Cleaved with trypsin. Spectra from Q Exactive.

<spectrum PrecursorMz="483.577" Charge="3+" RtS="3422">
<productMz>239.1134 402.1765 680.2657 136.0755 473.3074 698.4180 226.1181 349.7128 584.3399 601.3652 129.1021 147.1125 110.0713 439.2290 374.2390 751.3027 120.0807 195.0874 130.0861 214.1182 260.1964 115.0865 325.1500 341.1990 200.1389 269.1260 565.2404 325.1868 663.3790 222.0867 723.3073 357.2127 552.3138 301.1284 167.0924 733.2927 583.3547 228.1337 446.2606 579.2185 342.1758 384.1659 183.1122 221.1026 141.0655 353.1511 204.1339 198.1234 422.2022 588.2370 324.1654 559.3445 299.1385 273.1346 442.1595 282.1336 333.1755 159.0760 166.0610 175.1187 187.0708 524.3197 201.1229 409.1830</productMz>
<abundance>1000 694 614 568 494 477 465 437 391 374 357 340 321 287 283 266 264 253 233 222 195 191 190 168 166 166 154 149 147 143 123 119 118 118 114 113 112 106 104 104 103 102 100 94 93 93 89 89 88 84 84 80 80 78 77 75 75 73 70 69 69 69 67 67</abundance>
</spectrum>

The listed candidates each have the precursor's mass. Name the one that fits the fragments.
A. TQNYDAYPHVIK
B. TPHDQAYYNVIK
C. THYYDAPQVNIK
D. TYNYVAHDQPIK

Final answer: C, THYYDAPQVNIK. Tally of matched b and y ions: 2 for A, 3 for B, 12 for C and 2 for D.

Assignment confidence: high, 99%
Fragment ions: b2 (239.1134), b3 (402.1765), b5 (680.2657), imm. Y (136.0755), y4 (473.3074), y6 (698.4180), internal PQ (226.1181), y6++ (349.7128), y5-NH3 (584.3399), y5 (601.3652), y1-H2O (129.1021), y1 (147.1125), imm. H (110.0713), internal PQVN (439.2290), y3 (374.2390), b6 (751.3027), y1-NH3 (130.0861), internal VN (214.1182), y2 (260.1964), y6-NH3++ (341.1990), internal QV-CO (200.1389), b4 (565.2404), internal PQV (325.1868), a6 (723.3073), y3-NH3 (357.2127), internal PQVNI (552.3138), internal HY (301.1284), b6-H2O (733.2927), internal QV (228.1337), internal HYYD (579.2185), internal QVN (342.1758), b3-H2O (384.1659), b2-H2O (221.1026), internal PQ-CO (198.1234), internal HY-CO (273.1346), internal YYD (442.1595), internal DA-CO (159.0760), internal DA (187.0708)